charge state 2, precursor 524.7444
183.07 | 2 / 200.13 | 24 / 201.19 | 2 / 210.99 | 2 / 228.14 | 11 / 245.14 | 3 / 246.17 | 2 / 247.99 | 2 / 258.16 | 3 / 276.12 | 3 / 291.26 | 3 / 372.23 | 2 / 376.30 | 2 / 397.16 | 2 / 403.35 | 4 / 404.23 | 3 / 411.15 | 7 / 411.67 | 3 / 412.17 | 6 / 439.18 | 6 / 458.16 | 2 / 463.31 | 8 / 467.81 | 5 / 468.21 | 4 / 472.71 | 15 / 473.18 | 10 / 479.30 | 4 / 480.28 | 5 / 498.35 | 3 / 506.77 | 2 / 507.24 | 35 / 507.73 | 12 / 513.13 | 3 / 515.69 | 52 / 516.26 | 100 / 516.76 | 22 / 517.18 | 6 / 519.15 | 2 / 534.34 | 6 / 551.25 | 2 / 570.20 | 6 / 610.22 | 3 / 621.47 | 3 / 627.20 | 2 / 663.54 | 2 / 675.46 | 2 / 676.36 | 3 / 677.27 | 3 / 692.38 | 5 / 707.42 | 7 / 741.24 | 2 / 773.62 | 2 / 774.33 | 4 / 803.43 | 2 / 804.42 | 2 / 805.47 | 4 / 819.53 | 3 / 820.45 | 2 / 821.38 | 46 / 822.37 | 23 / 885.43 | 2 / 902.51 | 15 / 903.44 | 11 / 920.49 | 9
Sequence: NINHMYEK (confidence 0.99)
Mods: none; Elemental formula: C45H69N13O14S; Calculated mass: 1047.4808 Da; Backbone bonds with an ion: 7 of 7; Measured neutral mass: 1047.474 Da
Ion assignments: 200.13 -> a2, 228.14 -> b2, 258.16 -> y2-18, 276.12 -> y2, 439.18 -> y3, 467.81 -> y7(2+), 479.30 -> b4, 515.69 -> parent-18(2+), 570.20 -> y4, 610.22 -> b5, 707.42 -> y5, 804.42 -> y6-17, 821.38 -> y6, 822.37 -> y6 iso1, 885.43 -> b7-17, 902.51 -> b7, 903.44 -> b7 iso1

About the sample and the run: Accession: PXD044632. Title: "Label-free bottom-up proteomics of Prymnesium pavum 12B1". Sample from Prymnesium parvum. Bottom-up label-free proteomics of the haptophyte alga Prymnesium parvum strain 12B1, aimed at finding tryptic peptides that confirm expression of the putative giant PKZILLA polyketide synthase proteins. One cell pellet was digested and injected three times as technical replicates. The sample: strain: 12B1; material: lyophilized cell pellet; extract: tryptic peptides (urea/SDS lysate). Proteolytic enzyme: trypsin. The measurements used Orbitrap Fusion as the mass spectrometer and CID for fragmentation. Fragment tolerance: 0.5 m/z.